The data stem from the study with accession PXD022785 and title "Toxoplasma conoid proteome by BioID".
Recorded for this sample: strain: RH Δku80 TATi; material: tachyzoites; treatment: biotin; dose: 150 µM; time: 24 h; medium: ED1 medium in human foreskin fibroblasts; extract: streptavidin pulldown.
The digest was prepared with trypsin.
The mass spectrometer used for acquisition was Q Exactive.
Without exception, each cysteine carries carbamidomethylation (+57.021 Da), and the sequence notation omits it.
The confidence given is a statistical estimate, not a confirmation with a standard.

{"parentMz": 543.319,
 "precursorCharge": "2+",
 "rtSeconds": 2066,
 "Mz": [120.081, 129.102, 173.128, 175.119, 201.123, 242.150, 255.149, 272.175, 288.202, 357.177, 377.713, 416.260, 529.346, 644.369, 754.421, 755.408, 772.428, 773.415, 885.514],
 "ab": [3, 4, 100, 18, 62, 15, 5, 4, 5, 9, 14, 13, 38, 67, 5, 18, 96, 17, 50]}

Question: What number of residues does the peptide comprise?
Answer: Number of residues: 9.

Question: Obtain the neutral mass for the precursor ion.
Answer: Result 1084.623 Da; calc: (m/z − 1.00728) × 2.

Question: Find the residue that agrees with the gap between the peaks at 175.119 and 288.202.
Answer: Delta = 113.083; match: leucine or isoleucine (L/I) (residue mass 113.084).

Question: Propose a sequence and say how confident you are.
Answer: SLIQDIQLR
Reliability: firm
Alternatives: none close

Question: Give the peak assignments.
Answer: 173.128 (a2), 175.119 (y1), 201.123 (b2), 242.150 (internal-IQ), 288.202 (y2), 357.177 (internal-IQD), 377.713 (y6-H2O²⁺), 416.260 (y3), 529.346 (y4), 644.369 (y5), 754.421 (y6-H2O), 755.408 (y6-NH3), 772.428 (y6), 885.514 (y7)

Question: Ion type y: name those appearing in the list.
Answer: y1, y2, y3, y4, y5, y6 and y7.

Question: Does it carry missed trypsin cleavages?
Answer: Zero.

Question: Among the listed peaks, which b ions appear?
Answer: b2.

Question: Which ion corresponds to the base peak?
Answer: Ion a2 is the peak at m/z 173.128: the first 2 residues (SL), charge 1+, minus CO.